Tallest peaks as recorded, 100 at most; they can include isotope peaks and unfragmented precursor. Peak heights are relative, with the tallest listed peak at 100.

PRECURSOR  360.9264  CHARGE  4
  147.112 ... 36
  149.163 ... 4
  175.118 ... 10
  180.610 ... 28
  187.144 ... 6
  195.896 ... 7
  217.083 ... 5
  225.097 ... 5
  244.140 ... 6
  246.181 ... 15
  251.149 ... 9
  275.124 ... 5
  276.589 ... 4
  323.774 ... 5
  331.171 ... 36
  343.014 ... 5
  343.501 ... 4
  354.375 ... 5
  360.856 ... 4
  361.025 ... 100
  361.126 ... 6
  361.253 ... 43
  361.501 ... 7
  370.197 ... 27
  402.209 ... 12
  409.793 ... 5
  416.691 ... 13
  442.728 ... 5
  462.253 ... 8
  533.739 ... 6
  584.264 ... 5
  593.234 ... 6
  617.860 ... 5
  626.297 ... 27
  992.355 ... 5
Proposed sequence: RSSASHHSESEVK (99%)
Calculated mass: 1439.6753 Da | Matched intensity: 36% | Cleavages seen: 8 of 12 | Source protein: Small ribosomal subunit protein eS6 (rps-6, Q9NEN6) | Neutral mass: 1439.676 Da
Matched peaks: 147.112 [y1], 246.181 [y2], 462.253 [y4], 244.140 [b2], 331.171 [b3], 402.209 [b4], 626.297 [b6], 533.739 [b10²⁺], 416.691 [b8-H2O²⁺], 217.083 [internal SE], 225.097 [internal SH], 275.124 [internal HH]

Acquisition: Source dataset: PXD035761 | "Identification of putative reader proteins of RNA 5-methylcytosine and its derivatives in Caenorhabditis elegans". Sample source (organism): Caenorhabditis elegans. Recorded for this sample: material: whole worm lysate, RNA bait pulldown; time: gravid adult; medium: NGM plates with E. coli HB101. Proteins were digested with trypsin. Note that the instrument was Q Exactive. Fragment m/z values are singly charged equivalents where a charge could be assigned, and as recorded otherwise.